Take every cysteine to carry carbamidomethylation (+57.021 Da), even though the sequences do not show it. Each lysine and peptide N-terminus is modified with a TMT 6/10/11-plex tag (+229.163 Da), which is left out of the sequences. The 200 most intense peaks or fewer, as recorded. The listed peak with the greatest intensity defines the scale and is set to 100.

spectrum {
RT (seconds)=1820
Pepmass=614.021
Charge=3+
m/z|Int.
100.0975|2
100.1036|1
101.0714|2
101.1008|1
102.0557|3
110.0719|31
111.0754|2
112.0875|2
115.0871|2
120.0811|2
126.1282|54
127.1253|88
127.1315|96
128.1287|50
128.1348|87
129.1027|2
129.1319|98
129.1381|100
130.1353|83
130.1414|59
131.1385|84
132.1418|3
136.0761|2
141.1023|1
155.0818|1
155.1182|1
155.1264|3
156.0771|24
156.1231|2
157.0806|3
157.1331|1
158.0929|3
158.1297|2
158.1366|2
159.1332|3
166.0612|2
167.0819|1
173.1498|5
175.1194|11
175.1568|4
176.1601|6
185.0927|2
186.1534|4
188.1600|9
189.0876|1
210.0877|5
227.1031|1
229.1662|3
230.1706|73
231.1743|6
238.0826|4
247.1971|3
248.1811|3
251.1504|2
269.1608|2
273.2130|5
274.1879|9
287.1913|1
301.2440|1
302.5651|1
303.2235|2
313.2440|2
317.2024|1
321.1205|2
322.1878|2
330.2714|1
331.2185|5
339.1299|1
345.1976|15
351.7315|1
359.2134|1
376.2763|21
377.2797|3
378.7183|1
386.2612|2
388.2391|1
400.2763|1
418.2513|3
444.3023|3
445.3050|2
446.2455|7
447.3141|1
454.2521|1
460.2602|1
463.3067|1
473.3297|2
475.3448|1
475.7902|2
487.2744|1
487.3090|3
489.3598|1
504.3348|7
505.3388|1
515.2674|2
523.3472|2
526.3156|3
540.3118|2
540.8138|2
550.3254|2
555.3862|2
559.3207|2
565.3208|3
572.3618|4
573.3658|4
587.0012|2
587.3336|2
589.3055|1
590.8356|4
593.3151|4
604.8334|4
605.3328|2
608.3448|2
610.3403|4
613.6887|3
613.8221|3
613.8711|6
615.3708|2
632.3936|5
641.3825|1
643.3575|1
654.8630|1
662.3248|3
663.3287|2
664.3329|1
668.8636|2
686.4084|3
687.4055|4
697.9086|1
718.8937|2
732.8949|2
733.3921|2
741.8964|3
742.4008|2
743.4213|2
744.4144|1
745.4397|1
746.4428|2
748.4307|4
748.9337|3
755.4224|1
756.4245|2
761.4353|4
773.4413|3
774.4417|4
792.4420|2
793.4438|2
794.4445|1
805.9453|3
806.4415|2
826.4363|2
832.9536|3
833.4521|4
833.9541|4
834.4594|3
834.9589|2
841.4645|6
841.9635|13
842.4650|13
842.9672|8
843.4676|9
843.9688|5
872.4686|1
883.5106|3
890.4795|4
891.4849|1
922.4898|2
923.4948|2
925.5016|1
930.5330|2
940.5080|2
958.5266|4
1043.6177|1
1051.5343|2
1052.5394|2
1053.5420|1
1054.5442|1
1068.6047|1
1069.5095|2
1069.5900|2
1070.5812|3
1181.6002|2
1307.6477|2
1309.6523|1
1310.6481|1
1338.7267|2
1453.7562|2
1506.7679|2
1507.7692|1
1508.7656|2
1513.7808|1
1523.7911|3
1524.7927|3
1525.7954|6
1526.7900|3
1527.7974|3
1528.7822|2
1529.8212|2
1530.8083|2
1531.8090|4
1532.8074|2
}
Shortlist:
1) DTFKEEQQK	secure
Mods: only the fixed ones
Formula: C73[13C]12H137N16[15N]3O25
Matched intensity: 69%
Cleavages seen: 8 of 8
Neutral mass: 1839.041 Da
Ions assigned: [(129.1381, "reporter"), (129.1319, "reporter"), (127.1315, "reporter"), (127.1253, "reporter"), (128.1348, "reporter"), (131.1385, "reporter"), (130.1353, "reporter"), (230.1706, "intact tag"), (130.1414, "reporter"), (126.1282, "reporter"), (128.1287, "reporter"), (376.2763, "y1"), (345.1976, "b1"), (446.2455, "b2"), (504.3348, "y2"), (231.1743, "intact tag 13C"), (632.3936, "y3"), (604.8334, "b6++"), (748.4307, "y8++"), (890.4795, "y5"), (593.3151, "b3"), (761.4353, "y4"), (377.2797, "y1 13C"), (132.1418, "reporter 13C"), (748.9337, "y8++ 13C"), (102.0557, "imm(E)"), (487.3090, "y2-NH3"), (418.2513, "a2"), (565.3208, "a3"), (732.8949, "b8++"), (101.0714, "imm(Q)"), (120.0811, "imm(F)"), (540.3118, "b5++"), (733.3921, "b8++ 13C"), (605.3328, "b6++ 13C"), (743.4213, "y4-H2O"), (668.8636, "b7++"), (475.7902, "b4++"), (540.8138, "b5++ 13C"), (608.3448, "precursor-NH3+++"), (744.4144, "y4-NH3"), (891.4849, "y5 13C"), (317.2024, "a1"), (505.3388, "y2 13C"), (697.9086, "y7++"), (872.4686, "y5-H2O")]

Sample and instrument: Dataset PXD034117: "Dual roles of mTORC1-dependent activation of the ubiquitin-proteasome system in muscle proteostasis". The sample originates from Mus musculus. Experimental condition: material: skeletal muscle. Digestion was done with trypsin. The experiment used Q Exactive HF as its mass spectrometer.